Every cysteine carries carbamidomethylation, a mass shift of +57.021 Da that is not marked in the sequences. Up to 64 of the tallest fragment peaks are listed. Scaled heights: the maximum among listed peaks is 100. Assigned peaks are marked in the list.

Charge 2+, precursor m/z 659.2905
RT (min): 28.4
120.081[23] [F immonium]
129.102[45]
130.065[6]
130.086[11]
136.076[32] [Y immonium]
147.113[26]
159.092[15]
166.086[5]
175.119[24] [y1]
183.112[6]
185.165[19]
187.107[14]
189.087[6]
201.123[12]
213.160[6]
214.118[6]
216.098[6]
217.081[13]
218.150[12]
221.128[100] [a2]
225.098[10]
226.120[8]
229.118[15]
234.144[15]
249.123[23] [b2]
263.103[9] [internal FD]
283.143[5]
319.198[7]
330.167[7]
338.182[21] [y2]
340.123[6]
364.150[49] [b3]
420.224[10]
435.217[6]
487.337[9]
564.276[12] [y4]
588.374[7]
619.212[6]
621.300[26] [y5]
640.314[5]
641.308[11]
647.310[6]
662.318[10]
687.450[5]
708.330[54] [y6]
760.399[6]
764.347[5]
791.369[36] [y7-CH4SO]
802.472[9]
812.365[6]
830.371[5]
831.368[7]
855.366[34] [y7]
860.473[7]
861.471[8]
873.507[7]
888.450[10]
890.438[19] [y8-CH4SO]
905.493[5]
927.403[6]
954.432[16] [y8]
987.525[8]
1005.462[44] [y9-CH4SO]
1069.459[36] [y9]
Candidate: TFDVM(ox)SGPEYR
Reliability: 99%
PTMs: oxidation on M5
Formula: C57H84N14O20S
Monoisotopic mass: 1316.5707 Da
Intensity explained: 56%
Stretches of unproven order: T1-F2, P8-E9

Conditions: enzyme=trypsin. Acquisition details: instrument Q Exactive HF, fragmentation HCD.